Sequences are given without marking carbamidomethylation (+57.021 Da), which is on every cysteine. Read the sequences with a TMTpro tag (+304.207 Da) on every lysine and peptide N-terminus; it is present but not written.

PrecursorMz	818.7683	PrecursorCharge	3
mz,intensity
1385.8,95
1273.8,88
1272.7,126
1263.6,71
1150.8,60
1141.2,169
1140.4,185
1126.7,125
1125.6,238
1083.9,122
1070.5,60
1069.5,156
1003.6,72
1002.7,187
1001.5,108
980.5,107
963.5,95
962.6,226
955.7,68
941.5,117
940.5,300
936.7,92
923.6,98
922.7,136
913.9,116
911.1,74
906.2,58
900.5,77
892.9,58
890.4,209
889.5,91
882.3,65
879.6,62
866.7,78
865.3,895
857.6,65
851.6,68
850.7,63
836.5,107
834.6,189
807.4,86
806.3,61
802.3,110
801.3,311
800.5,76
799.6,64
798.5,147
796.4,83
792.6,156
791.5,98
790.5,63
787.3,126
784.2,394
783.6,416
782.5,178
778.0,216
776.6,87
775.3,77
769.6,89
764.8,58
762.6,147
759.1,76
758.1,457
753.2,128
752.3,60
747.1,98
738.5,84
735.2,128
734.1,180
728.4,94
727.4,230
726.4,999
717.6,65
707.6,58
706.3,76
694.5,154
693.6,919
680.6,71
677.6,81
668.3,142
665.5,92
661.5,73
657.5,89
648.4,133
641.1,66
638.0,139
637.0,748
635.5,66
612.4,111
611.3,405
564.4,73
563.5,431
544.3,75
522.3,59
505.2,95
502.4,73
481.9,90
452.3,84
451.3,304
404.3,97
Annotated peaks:
726.4: y3
693.6: b9(2+)
865.3: b12(2+)
637.0: b8(2+)
758.1: b10(2+)
563.5: b7(2+)
611.3: y2
451.3: y1
940.5: y5
1125.6: b7
727.4: y3 13C
962.6: b6
834.6: b5
1002.7: b14(2+)
1069.5: y6
922.7: b13(2+)
648.4: b3
1272.7: b8
1126.7: b7 13C
941.5: y5 13C
612.4: y2 13C
747.1: y9(2+)
404.3: b1
1385.8: b9
963.5: b6 13C
665.5: y8(2+)
1273.8: b8 13C
807.4: y4-H2O
452.3: y1 13C
1070.5: y6 13C
Candidate sequences:
1. VLMSVQYFLEDVDCK [firm]
Molecular formula: C98[13C]14H178N20[15N]4O32S2
Theoretical neutral mass: 2453.2832 Da
Matched intensity: 52%
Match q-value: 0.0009
Species: Homo sapiens
Residues whose order the peaks leave open: L2-M3, S4-V5, D11-V12

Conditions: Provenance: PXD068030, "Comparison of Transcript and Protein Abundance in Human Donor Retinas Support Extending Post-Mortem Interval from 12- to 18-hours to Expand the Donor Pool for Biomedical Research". The sample originates from Homo sapiens. Experimental condition: material: retina (macular punch inferior to fovea); mixed in multiplex: post-mortem interval 12 h and 18 h, 7 donors; fraction: high pH fraction 32% acetonitrile. Proteins were proteolysed with trypsin. MS instrument: Orbitrap Eclipse | fragmentation: CID. Fragments were measured at unit resolution, so match them within 0.5 m/z.